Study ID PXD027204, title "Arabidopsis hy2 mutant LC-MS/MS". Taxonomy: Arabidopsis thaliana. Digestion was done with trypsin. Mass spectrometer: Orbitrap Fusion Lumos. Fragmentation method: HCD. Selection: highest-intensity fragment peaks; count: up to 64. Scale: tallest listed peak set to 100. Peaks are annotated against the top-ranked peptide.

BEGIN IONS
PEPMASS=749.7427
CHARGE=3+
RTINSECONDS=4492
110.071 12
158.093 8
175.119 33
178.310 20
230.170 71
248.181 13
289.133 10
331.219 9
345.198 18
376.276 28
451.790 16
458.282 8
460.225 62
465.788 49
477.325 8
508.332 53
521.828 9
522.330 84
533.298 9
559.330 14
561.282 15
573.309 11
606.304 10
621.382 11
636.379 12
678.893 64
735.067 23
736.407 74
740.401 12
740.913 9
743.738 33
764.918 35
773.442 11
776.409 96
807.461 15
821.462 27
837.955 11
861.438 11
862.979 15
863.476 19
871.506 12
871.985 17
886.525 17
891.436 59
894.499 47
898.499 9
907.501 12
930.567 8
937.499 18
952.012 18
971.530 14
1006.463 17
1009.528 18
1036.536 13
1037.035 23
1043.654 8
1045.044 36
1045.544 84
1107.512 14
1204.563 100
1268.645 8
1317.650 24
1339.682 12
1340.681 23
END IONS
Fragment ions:
* 175.119 = y1 +R
* 606.304 = y5
* 776.409 = y7 +GL
* 891.436 = y8 +D
* 1006.463 = y9 +D
* 1107.512 = y10 +T
* 1204.563 = y11 +P
* 1317.650 = y12 +L
* 837.955 = y13++ +K[TMT6plex]
* 894.499 = y14++ +L
* 952.012 = y15++ +D
* 345.198 = b1 +[TMT6plex]-D
* 460.225 = b2 +D
* 573.309 = b3 +L
* 930.567 = b4 +K[TMT6plex]
* 465.788 = b4++
* 1043.654 = b5 +L
* 522.330 = b5++
* 621.382 = b7++ +PT
* 678.893 = b8++ +D
* 736.407 = b9++ +D
* 764.918 = b10++ +G
* 821.462 = b11++ +L
* 871.985 = b12++ +T
* 907.501 = b13++ +A
* 971.530 = b14++ +Q
* 158.093 = y1-NH3
* 289.133 = y2-NH3
* 862.979 = b12-H2O++
* 863.476 = b12-NH3++
* 898.499 = b13-H2O++
* 743.738 = precursor-H2O+++
* 230.170 = whole tag
Candidates:
#1 [TMT6plex]-DDLK[TMT6plex]LPTDDGLTAQMR (prob. 99%)
Mods: a TMT 6/10/11-plex tag on the N-terminus and a TMT 6/10/11-plex tag on K4 | Mass error: +3.6 ppm | Measured neutral mass: 2246.206 Da | Order not shown by the fragments: none